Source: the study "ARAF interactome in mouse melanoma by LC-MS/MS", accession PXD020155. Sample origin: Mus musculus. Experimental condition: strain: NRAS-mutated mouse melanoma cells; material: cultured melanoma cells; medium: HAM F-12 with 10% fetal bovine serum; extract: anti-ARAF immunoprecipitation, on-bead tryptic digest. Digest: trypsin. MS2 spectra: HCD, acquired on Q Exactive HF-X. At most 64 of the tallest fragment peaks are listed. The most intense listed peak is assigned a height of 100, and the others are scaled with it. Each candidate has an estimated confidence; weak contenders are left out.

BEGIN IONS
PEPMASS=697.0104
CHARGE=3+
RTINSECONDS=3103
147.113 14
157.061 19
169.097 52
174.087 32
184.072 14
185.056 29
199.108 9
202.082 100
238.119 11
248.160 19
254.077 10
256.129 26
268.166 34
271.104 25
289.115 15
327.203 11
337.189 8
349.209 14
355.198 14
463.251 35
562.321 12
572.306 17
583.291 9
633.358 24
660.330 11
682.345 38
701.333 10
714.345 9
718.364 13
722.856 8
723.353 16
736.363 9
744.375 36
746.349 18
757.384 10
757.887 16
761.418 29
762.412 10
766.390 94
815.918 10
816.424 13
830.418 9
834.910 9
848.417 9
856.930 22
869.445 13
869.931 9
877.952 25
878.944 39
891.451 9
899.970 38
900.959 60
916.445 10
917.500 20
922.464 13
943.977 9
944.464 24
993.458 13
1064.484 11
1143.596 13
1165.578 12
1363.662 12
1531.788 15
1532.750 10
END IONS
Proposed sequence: NSSPAVPAPTPEGVQAVNTTK plus an aluminium ion in place of three protons (+23.958 Da), site not determined
P(correct): 90%
Runners-up: n/a
Protein: Treacle protein (Tcof1, O08784)
Peak annotations: 147.113: y1, 174.087: a2, 184.072: b2-H2O, 185.056: b2-NH3, 202.082: b2, 238.119: internal SPA-H2O, 248.160: y2, 256.129: internal SPA, 268.166: internal PAV, 271.104: b3-H2O, 289.115: b3, 349.209: y3, 355.198: internal SPAV, 463.251: y4, 562.321: y5, 633.358: y6, 761.418: y7, 900.959: y18++, 917.500: y9, 922.464: b10